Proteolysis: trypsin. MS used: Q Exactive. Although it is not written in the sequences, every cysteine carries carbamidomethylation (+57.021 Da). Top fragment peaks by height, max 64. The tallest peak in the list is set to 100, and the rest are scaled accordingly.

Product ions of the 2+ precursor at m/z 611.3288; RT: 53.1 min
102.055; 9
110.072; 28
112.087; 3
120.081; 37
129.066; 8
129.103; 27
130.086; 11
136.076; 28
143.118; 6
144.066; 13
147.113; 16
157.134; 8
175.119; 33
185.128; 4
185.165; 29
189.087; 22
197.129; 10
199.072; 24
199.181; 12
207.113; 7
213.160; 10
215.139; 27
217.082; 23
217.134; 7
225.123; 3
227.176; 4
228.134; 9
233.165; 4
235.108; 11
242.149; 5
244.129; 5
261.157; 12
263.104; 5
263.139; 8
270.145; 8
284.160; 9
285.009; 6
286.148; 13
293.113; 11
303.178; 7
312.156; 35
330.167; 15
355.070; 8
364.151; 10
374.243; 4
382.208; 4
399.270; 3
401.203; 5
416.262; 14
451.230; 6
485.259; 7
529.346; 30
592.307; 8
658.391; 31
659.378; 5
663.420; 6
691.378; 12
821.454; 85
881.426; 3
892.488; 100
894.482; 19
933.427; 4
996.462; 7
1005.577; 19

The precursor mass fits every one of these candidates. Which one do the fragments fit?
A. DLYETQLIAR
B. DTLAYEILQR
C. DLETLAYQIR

The answer is B.

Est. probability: 99%
Peaks accounted for: 102.055 -> imm. E, 112.087 -> imm. R-17, 136.076 -> imm. Y, 157.134 -> internal LA-28, 175.119 -> y(1), 185.128 -> internal LA, 189.087 -> a(2), 197.129 -> internal TL-18, 199.072 -> b(2)-18, 199.181 -> internal IL-28, 207.113 -> internal AY-28, 215.139 -> internal TL, 217.082 -> b(2), 227.176 -> internal IL, 235.108 -> internal AY, 242.149 -> internal LQ, 286.148 -> y(2)-17, 293.113 -> internal YE, 303.178 -> y(2), 312.156 -> b(3)-18, 330.167 -> b(3), 364.151 -> internal AYE, 401.203 -> b(4), 416.262 -> y(3), 529.346 -> y(4), 658.391 -> y(5), 821.454 -> y(6), 892.488 -> y(7), 1005.577 -> y(8)